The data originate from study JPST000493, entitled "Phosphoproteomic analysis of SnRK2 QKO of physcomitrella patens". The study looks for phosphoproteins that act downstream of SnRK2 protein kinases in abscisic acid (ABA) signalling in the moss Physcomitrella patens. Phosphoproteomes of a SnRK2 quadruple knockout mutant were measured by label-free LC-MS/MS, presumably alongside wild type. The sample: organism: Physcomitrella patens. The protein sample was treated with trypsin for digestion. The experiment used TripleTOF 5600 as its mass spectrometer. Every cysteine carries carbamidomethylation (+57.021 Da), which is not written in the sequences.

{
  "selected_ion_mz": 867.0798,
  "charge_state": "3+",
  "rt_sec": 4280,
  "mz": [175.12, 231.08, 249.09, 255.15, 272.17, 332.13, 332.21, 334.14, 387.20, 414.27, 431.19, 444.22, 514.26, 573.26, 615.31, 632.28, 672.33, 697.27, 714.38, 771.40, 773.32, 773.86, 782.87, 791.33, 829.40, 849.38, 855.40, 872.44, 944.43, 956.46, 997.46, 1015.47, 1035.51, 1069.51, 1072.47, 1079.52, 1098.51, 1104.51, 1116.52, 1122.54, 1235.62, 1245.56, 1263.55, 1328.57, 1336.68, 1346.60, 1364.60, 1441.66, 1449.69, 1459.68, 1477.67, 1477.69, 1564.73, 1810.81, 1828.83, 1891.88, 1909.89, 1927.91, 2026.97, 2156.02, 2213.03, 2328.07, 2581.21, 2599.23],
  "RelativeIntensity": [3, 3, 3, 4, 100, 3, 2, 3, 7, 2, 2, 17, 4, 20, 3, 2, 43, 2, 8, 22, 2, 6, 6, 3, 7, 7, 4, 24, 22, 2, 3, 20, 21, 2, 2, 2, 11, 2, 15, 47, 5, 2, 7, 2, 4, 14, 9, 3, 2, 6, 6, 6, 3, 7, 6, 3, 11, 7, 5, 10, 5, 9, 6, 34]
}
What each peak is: y1 = 175.12 | y2 = 272.17 | y3 = 387.20 | y4 = 444.22 | y5 = 573.26 | y6 = 672.33 | y7 = 771.40 | y8 = 872.44 | y9 = 1035.51 | y10 = 1122.54 | y11 = 1235.62 | y12 = 1336.68 | b4 = 514.26 | b5 = 615.31 | b6 = 714.38 | b7 = 829.40 | b8 = 944.43 | b9 = 1015.47 | b10 = 1116.52 | b11 = 1263.55 | b11++ = 632.28 | b12 = 1364.60 | b13 = 1477.69 | b14 = 1564.73 | b14++ = 782.87 | b16 = 1828.83 | b17 = 1927.91 | b18 = 2026.97 | b19 = 2156.02 | b20 = 2213.03 | b21 = 2328.07 | y2-NH3 = 255.15 | b9-H2O = 997.46 | b10-H2O = 1098.51 | b11-H2O = 1245.56 | b12-H2O = 1346.60 | b13-H2O = 1459.68 | b14-H2O++ = 773.86 | b16-H2O = 1810.81 | b17-H2O = 1909.89 | b19-H2O++ = 1069.51 | a13 = 1449.69 | precursor = 2599.23 | internal TM[Oxidation]-H2O = 231.08 | internal TM[Oxidation] = 249.09
Possible peptides:
  ERLDTVDDATM[Oxidation]TLSYTVVEGDPR - 0.99
Mods: oxidation on M11 | Theoretical neutral mass: 2598.2119 Da | Mass error: +2.2 ppm | Explained intensity: 91% | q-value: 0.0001 | Measured neutral mass: 2598.218 Da